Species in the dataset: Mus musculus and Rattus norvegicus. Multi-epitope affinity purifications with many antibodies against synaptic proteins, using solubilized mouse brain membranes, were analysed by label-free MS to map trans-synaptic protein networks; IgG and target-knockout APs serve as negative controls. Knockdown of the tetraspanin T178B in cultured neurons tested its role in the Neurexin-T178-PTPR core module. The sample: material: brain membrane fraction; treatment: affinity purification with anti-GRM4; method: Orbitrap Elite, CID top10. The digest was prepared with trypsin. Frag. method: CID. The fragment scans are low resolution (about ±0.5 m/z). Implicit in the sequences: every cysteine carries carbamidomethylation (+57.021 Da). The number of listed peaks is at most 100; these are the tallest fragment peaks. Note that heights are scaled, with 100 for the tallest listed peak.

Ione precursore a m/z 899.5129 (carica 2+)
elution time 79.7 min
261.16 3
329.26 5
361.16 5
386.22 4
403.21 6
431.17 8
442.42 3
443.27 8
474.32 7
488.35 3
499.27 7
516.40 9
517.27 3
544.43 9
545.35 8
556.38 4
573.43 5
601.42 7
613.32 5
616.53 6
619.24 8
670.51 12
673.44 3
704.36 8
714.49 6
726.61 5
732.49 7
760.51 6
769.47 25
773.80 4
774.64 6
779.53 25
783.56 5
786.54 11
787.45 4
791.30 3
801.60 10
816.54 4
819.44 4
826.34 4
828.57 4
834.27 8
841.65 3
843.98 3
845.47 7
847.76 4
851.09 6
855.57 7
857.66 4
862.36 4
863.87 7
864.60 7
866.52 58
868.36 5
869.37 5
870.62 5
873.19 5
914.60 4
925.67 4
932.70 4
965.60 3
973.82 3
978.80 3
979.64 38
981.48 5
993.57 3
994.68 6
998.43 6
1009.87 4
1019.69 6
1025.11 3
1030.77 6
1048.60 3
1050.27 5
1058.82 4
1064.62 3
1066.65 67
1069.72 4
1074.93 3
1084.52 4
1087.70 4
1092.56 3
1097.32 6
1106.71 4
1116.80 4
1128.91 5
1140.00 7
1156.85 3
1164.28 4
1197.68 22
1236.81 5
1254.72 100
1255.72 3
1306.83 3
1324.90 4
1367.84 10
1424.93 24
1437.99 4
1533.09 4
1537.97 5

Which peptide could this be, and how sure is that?
IFLGLGMSISYAALLTK (confidence 0.99)

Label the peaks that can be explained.
  261.16 b2
  431.17 b4
  474.32 y4
  516.40 a5
  544.43 b5
  573.43 a6
  601.42 b6
  616.53 y6
  704.36 a7
  714.49 b7-H2O
  732.49 b7
  769.47 y15++
  779.53 y7
  801.60 b8-H2O
  819.44 b8
  866.52 y8
  914.60 b9-H2O
  932.70 b9
  979.64 y9
  1019.69 b10
  1048.60 y10-H2O
  1066.65 y10
  1197.68 y11
  1254.72 y12
  1255.72 y12 isotope
  1367.84 y13
  1424.93 y14
  1537.97 y15

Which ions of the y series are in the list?
y4, y6, y7, y8, y9, y10, y11, y12, y13, y14 and y15.

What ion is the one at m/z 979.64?
m/z 979.64 is y9: the last 9 residues (ISYAALLTK), charge 1+.

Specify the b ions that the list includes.
b2, b4, b5, b6, b7, b8, b9 and b10.

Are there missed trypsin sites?
There are none.